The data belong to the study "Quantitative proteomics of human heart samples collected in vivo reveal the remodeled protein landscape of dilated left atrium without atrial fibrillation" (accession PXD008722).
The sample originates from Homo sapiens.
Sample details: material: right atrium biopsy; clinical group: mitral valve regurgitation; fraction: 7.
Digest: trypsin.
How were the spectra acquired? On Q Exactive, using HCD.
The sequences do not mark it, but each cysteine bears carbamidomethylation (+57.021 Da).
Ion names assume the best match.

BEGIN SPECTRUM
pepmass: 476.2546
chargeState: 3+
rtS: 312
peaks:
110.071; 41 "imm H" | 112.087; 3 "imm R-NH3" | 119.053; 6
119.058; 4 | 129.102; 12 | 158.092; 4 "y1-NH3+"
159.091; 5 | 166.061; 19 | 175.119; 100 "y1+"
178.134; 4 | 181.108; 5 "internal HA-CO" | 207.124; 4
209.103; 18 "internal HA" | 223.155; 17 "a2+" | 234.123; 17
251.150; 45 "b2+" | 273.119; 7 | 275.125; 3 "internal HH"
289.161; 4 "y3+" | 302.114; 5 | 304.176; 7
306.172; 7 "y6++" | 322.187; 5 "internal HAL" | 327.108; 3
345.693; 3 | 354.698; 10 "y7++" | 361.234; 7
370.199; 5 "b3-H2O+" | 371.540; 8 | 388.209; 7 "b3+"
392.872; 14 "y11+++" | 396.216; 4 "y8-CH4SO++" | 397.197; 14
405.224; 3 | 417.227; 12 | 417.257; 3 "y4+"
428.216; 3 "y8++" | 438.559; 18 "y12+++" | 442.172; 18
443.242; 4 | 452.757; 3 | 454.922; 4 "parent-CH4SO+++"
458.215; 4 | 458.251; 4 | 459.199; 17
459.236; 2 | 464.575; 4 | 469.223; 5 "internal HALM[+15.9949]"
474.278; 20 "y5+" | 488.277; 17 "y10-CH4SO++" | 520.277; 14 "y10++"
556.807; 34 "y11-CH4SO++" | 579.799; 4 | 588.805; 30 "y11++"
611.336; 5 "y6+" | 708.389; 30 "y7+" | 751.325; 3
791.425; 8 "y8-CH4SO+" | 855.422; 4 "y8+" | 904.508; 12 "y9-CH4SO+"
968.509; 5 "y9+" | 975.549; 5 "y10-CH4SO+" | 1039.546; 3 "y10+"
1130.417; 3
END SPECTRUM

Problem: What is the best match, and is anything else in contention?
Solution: LHHALM[+15.9949]PHGKGGR
Reliability: confident